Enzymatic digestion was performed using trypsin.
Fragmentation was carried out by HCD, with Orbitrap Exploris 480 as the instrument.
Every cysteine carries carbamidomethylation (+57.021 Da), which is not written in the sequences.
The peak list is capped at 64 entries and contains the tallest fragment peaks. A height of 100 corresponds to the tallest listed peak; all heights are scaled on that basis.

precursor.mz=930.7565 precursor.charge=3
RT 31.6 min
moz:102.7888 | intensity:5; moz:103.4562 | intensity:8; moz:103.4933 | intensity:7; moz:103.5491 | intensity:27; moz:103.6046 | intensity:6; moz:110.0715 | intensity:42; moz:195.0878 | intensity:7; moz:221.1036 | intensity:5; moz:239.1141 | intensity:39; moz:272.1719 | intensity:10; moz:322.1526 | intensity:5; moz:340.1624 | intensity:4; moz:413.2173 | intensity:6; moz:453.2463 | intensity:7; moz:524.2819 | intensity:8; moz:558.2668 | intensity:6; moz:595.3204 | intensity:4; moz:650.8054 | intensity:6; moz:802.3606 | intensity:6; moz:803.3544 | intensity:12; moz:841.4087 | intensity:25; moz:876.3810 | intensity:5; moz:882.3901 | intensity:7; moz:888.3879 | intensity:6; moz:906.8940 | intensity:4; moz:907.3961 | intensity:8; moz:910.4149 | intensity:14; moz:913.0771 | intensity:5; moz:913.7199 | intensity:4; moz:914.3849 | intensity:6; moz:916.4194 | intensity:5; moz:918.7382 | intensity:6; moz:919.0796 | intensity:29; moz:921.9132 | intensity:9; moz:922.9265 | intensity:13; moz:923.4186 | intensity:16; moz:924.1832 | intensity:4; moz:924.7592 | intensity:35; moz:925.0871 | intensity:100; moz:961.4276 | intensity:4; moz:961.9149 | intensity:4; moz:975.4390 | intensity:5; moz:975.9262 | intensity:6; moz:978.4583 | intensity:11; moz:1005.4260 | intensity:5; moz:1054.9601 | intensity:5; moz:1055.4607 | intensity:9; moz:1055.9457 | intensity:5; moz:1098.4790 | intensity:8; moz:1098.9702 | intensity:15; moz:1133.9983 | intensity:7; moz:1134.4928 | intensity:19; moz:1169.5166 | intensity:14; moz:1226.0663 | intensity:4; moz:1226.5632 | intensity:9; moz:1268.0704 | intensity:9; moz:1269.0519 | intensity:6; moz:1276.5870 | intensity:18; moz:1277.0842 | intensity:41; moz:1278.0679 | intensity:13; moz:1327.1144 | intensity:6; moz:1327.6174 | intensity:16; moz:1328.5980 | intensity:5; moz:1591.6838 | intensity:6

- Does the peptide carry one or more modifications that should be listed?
  The answer is no.

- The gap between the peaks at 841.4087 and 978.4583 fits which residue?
  The gap amounts to 137.0496; the matching residue is histidine (H) at residue mass 137.0589.

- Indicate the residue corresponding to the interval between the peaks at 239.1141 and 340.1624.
  The residue matching the gap of 101.0483 is threonine (T), residue mass 101.0477.

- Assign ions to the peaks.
  110.0715 = immonium H, 221.1036 = b2-18, 239.1141 = b2, 322.1526 = y5^2, 340.1624 = b3, 413.2173 = y3, 453.2463 = b4, 524.2819 = b5, 558.2668 = y9^2, 595.3204 = b6, 650.8054 = y11^2, 802.3606 = y14^2, 841.4087 = y7, 906.8940 = b18^2, 907.3961 = b18^2 iso1, 924.7592 = parent-18^3, 925.0871 = parent-17^3, 961.4276 = y8-17, 975.4390 = b19^2, 978.4583 = y8, 1054.9601 = y19^2, 1055.4607 = y19^2 iso1, 1098.4790 = y20^2, 1133.9983 = y21^2, 1169.5166 = y22^2, 1226.0663 = y23^2, 1226.5632 = y23^2 iso1, 1268.0704 = y24-17^2, 1276.5870 = y24^2, 1277.0842 = y24^2 iso1, 1327.1144 = y25^2, 1327.6174 = y25^2 iso1

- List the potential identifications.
  HTTIAASTSTTDTSDANHHPTTEHEK
ID confidence: very strong

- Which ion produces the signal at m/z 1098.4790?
  Assignment for m/z 1098.4790: y20^2, i.e. the last 20 residues (STSTTDTSDANHHPTTEHEK), charge 2+.

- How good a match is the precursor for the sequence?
  Error -0.4 ppm vs. calculated m/z 930.7569.

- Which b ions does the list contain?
  b2, b3, b4, b5, b6, b18 and b19.

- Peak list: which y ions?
  y3, y5, y7, y8, y9, y11, y14, y19, y20, y21, y22, y23, y24 and y25.